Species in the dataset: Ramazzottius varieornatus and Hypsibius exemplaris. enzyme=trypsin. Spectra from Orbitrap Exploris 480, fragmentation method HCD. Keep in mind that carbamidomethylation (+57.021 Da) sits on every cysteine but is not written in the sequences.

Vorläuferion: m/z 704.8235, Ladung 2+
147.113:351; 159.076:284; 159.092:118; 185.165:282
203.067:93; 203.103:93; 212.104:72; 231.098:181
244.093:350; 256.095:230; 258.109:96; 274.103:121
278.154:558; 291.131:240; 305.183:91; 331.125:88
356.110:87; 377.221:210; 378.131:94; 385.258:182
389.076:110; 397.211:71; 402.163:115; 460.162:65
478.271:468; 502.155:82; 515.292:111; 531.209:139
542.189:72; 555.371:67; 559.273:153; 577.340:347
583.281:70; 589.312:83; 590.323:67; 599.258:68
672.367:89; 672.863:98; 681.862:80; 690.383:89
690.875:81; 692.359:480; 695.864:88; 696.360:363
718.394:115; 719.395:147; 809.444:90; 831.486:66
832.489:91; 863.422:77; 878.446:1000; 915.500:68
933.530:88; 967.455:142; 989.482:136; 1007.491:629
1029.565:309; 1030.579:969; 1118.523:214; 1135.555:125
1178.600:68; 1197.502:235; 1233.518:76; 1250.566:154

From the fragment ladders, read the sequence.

Converting the precursor at m/z 704.8235 (2+) to neutral mass gives 1407.632 Da.

y series, reading in from the C-terminus, initial value water plus a proton (19.018):
y1 147.113: +128.095 = K
y2 278.154: +131.041 = M
y3 377.221: +99.067 = V
y4 478.271: +101.050 = T
y5 577.340: +99.069 = V
y6 692.359: +115.019 = D
y7 878.446: +186.087 = W
y8 1007.491: +129.045 = E
y9 1135.555: +128.064 = Q
y10 1250.566: +115.011 = D
Between the last y ion and the whole peptide (MH+): 158.07 = a gap consistent with A + S, or G + T

b series read N-terminus first; origin at a proton (1.007):
b2 159.076: +158.069 = a gap consistent with A + S, or G + T
b3 274.103: +115.027 = D
b4 402.163: +128.060 = Q
b5 531.209: +129.046 = E

Putting the steps together: <158.069>DQEWDVTVMK. This is not a full sequence.

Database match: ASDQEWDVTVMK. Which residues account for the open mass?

AS weighs 158.069, for the gap of 158.069.
Calculated mass 1407.634 Da; observed 1407.632 Da.

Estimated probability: 99%
Labelled peaks: 147.113 = y1 +K, 278.154 = y2 +M, 377.221 = y3 +V, 478.271 = y4 +T, 577.340 = y5 +V, 692.359 = y6 +D, 878.446 = y7 +W, 1007.491 = y8 +E, 1135.555 = y9 +Q, 1250.566 = y10 +D, 159.076 = b2 +AS, 274.103 = b3 +D, 402.163 = b4 +Q, 531.209 = b5 +E, 989.482 = y8-H2O, 1118.523 = y9-NH3, 559.273 = y9-H2O^2+, 256.095 = b3-H2O, 203.067 = internal SD, 244.093 = internal DQ, 258.109 = internal QE, 331.125 = internal SDQ, 159.092 = imm(W)